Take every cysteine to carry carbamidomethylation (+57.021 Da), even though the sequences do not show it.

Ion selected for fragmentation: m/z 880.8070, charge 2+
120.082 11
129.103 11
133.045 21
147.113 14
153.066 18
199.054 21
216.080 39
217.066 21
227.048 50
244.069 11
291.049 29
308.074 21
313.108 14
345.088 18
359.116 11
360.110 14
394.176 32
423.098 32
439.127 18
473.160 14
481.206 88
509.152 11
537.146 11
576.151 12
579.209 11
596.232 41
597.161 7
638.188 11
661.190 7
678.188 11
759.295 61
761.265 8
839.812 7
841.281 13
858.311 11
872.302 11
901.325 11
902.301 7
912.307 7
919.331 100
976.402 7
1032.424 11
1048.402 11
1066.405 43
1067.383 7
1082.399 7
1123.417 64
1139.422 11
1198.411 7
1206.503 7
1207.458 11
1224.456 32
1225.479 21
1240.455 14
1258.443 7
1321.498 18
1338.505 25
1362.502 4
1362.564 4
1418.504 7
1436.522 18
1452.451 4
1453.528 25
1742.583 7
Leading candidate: CM[Oxidation]DNTGFCYDSCSK, probability 99%
Modified residues: oxidation on M2
Calculated monoisotopic mass: 1759.5946 Da
Residues the ladder does not order: C1-M2, C12-S13
Ions assigned:
147.113 y1
394.176 y3
481.206 y4
596.232 y5
759.295 y6
919.331 y7
1066.405 y8
1123.417 y9
1224.456 y10
1338.505 y11
1453.528 y12
308.074 b2
423.098 b3
537.146 b4
638.188 b5
129.103 y1-18
579.209 y5-17
901.325 y7-18
902.301 y7-17
1048.402 y8-18
1207.458 y10-17
1321.498 y11-17
1436.522 y12-17
678.188 b6-17
133.045 a1
872.302 precursor-17^2+
439.127 int(CYD)
120.082 imm F

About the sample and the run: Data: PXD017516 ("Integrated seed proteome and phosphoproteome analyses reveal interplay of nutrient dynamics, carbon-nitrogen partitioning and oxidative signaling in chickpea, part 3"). The sample material stems from Cicer arietinum. Conditions of this sample: material: seed; extract: TiO2 phosphopeptide enrichment. Enzyme used for proteolysis: trypsin. Measurements were performed with TripleTOF 6600 as the instrument.